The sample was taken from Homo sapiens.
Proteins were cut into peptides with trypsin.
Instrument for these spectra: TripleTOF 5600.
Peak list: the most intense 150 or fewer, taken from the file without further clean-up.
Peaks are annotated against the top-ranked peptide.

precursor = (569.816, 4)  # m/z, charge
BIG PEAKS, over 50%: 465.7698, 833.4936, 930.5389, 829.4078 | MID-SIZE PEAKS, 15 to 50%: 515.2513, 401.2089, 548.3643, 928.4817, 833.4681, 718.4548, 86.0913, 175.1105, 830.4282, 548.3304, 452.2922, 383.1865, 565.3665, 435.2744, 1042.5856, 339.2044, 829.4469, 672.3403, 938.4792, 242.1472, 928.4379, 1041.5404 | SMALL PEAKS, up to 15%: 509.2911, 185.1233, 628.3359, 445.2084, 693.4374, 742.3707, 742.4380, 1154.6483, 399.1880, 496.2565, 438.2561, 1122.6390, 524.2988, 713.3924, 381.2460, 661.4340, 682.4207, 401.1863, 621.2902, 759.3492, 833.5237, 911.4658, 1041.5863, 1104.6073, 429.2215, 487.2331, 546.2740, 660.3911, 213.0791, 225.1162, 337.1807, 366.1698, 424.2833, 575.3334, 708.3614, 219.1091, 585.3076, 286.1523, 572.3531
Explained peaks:
833.4936	y7
930.5389	y8 +P
465.7698	y8^2
242.1472	b2 +LQ
339.2044	b3 +P
452.2922	b4 +L
829.4469	b8-18
830.4282	b8-17
1042.5856	b20-18^2
Peptide call: LQPLPSNPAVETVPKVTSRSR
Est. probability: 90%
Alternatives: none found
Modified residues: none
Stretches of unproven order: L1-Q2, P5-V13, K15-R21